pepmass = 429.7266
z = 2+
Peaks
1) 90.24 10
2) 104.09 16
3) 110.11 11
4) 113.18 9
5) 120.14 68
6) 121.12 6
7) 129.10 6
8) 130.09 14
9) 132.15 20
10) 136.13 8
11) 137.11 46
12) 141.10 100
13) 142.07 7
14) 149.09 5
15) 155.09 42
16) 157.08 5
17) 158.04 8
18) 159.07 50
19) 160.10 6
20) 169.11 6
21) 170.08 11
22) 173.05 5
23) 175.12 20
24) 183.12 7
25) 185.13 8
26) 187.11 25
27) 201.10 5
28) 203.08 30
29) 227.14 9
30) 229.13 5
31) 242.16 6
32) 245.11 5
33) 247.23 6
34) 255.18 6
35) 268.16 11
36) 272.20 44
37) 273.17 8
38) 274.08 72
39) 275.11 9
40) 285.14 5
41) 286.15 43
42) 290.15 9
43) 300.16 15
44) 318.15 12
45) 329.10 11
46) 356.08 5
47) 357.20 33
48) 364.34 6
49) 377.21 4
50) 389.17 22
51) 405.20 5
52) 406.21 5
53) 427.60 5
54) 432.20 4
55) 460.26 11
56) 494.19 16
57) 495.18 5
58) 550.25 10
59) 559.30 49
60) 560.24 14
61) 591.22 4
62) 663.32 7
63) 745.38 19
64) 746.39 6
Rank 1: LWMAAMK(+8.01) [99%]
Cleavages seen: 5 of 6; Taxon: Homo sapiens; Neutral mass: 857.439 Da
Matched peaks: 104.09 is M immonium, 137.11 is y1-H2O+, 155.09 is y1+, 159.07 is W immonium, 268.16 is y2-H2O+, 272.20 is a2+, 286.15 is y2+, 300.16 is b2+, 357.20 is y3+, 559.30 is y5+, 560.24 is y5+ isotope, 745.38 is y6+, 746.39 is y6+ isotope

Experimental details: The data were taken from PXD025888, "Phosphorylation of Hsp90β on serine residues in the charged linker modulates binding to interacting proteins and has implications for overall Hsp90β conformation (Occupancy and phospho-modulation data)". The sample comes from Homo sapiens. Instrument: Orbitrap Fusion. Low-resolution MS/MS; allow 0.5 m/z on fragment masses.